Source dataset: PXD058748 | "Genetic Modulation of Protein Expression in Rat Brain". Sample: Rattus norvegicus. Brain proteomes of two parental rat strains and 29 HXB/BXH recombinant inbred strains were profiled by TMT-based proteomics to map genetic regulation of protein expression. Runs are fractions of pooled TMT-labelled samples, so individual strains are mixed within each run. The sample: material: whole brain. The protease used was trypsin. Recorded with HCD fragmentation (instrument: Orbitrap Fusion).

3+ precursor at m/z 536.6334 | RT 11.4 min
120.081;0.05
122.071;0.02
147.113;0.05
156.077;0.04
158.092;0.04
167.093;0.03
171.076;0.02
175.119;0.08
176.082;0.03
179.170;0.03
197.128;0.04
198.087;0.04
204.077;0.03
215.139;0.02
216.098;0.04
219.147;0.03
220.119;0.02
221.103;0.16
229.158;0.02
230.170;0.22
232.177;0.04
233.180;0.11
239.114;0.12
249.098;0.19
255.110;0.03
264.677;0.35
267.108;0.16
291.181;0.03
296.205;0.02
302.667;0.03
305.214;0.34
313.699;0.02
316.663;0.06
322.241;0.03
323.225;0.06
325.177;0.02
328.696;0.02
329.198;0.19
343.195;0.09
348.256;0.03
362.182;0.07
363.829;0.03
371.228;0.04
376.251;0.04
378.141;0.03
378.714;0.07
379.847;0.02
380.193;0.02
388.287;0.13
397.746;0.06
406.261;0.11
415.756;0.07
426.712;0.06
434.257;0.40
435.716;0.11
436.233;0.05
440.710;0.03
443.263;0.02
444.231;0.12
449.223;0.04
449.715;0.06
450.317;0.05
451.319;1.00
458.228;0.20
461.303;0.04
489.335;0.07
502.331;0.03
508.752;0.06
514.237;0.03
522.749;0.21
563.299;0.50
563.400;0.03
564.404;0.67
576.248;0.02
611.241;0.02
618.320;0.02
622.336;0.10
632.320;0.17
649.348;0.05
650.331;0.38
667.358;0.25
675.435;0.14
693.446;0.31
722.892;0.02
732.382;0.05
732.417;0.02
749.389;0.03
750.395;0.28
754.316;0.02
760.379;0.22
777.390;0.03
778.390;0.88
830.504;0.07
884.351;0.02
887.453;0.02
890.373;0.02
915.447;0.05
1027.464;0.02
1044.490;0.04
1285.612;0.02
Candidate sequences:
1) [TMTpro]-EESQHEIK[TMTpro] (prob. 0.99)
Modified residues: a TMTpro tag on the N-terminus and a TMTpro tag on K8
Calculated mass: 1606.8812 Da
Precursor mass error: -1.7 ppm
Intensity explained: 65%
Bonds covered: 7 of 7
Protein match: Liprin-alpha-4 (Ppfia4, Q91Z80)
Protein positions: 879-886
Protein's organism: Rattus norvegicus
Observed mass: 1606.878 Da
Stretches of unproven order: none
Fragment annotation: 198.087 (SQ-H2O internal), 216.098 (SQ internal), 239.114 (HE-CO internal), 249.098 (HE-H2O internal), 267.108 (HE internal), 305.214 (cleaved tag), 362.182 (HEI-H2O internal), 380.193 (HEI internal), 406.261 (a1), 415.756 (y4^2), 434.257 (b1), 449.223 (b5-H2O^2), 449.715 (b5-NH3^2), 451.319 (y1), 458.228 (b5^2), 514.237 (b6-NH3^2), 522.749 (b6^2), 563.299 (b2), 564.404 (y2), 622.336 (a3), 632.320 (b3-H2O), 650.331 (b3), 675.435 (y3-H2O), 693.446 (y3), 750.395 (a4), 760.379 (b4-H2O), 778.390 (b4), 830.504 (y4), 887.453 (a5), 915.447 (b5), 1027.464 (b6-NH3), 1044.490 (b6)